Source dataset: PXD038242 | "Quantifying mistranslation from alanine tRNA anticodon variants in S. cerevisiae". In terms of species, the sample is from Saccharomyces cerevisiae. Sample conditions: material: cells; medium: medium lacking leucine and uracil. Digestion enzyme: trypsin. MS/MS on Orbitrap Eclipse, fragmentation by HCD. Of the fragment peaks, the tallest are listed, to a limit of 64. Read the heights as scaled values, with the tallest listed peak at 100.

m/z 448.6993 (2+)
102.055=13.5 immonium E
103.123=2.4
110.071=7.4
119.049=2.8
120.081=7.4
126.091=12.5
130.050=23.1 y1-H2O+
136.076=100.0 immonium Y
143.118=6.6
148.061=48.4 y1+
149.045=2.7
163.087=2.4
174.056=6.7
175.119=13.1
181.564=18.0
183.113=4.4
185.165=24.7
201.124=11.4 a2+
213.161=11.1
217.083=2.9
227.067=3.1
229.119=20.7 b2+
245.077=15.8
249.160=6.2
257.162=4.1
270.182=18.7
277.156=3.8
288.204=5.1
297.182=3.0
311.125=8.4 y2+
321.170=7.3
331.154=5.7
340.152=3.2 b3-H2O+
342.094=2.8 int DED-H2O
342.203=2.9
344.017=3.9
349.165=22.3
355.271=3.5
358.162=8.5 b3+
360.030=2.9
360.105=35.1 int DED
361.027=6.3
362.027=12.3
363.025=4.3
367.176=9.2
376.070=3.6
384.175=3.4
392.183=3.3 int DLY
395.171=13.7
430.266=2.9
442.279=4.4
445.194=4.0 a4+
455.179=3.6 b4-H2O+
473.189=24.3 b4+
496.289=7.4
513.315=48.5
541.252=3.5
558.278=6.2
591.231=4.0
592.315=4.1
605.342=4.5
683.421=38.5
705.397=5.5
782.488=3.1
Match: LDEDLYE (0.95)
Modified residues: none
Chemical formula: C39H57N7O17
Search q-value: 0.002
Observed mass: 895.384 Da